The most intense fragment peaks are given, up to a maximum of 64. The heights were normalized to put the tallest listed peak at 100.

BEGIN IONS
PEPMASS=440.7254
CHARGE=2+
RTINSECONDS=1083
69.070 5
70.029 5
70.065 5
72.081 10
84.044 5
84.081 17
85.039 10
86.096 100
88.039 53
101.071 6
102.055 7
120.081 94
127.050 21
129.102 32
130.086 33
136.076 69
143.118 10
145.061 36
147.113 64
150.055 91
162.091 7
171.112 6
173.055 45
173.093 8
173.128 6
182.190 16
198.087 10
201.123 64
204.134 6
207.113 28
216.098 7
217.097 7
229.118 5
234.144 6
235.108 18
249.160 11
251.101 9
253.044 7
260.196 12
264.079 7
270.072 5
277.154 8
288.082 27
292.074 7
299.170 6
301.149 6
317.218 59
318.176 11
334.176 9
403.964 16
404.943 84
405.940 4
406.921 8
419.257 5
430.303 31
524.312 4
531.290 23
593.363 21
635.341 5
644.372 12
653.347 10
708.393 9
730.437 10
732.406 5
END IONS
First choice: DGDYIGIK
Conf.: 99%
PTMs: none; Elemental formula: C39H61N9O14; Intensity explained: 49%; Backbone bonds with an ion: 6 of 7; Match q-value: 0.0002; Protein: PLAT domain-containing protein 1 (PLAT1, O65660); Order not fixed by the main ion series: D1-G2
Peak annotations: 84.08 is immonium K-NH3 | 86.10 is immonium L/I | 88.04 is a1 | 129.10 is y1-H2O | 130.09 is y1-NH3 | 136.08 is immonium Y | 143.12 is IG-CO internal | 145.06 is a2 | 147.11 is y1 | 171.11 is IG internal | 173.06 is b2 | 249.16 is YI-CO internal | 260.20 is y2 | 270.07 is b3-H2O | 277.15 is YI internal | 288.08 is b3 | 317.22 is y3 | 334.18 is YIG internal | 430.30 is y4 | 593.36 is y5 | 708.39 is y6

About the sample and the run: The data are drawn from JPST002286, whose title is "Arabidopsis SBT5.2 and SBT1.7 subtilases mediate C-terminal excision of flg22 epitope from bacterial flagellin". Experimental condition: organism: Arabidopsis thaliana; strain: Columbia; material: native 2D gel piece of submerged culture medium; genotype: wild type; medium: B5 liquid medium with 1% sucrose; extract: in-gel Lys-C/trypsin digest. Proteins were subjected to digestion with trypsin. Which instrument and fragmentation? Q Exactive and HCD.